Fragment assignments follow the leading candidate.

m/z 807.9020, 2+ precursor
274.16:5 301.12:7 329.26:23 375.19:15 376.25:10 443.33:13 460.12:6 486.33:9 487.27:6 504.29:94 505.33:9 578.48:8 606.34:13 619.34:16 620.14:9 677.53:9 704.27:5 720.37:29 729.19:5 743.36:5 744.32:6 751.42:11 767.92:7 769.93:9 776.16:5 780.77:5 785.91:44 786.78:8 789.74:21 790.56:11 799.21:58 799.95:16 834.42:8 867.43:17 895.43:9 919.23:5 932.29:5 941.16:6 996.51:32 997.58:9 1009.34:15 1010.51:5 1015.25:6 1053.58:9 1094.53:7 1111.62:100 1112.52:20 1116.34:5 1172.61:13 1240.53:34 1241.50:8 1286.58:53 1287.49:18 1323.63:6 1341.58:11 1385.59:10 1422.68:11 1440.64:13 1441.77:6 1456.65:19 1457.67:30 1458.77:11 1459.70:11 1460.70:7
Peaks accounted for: 274.16: y2 | 375.19: y3 | 504.29: y4 | 619.34: y5 | 895.43: y7 | 1009.34: y8 | 1172.61: y9 | 1286.58: y10 | 329.26: b1 | 443.33: b2 | 606.34: b3 | 720.37: b4 | 867.43: b5 | 996.51: b6 | 1111.62: b7 | 1240.53: b8 | 1341.58: b9 | 1440.64: b10 | 486.33: y4-H2O | 1094.53: b7-NH3 | 1323.63: b9-H2O | 1422.68: b10-H2O | 799.21: precursor-H2O^2 | 505.33: y4 isotope | 997.58: b6 isotope | 1010.51: y8 isotope | 1112.52: b7 isotope | 1241.50: b8 isotope | 1287.49: y10 isotope | 1441.77: b10 isotope
Top hit: [TMT6plex]-VNYNFEDETVR
Match confidence: 99%
PTMs: a TMT 6/10/11-plex tag on the N-terminus
Chemical formula: C68[13C]4H108N17[15N]O24
Monoisotopic mass: 1613.7888 Da
Error: +0.4 ppm
Cleavages seen: 10 of 10
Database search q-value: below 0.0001
Species: Homo sapiens
Order not fixed by the main ion series: none

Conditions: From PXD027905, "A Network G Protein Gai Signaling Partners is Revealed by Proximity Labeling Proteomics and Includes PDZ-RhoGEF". The sample was obtained from Homo sapiens. Digestion enzyme: trypsin. Instrument and fragmentation method: Orbitrap Fusion, CID. Fragment masses are of low resolution, good to about 0.5 m/z.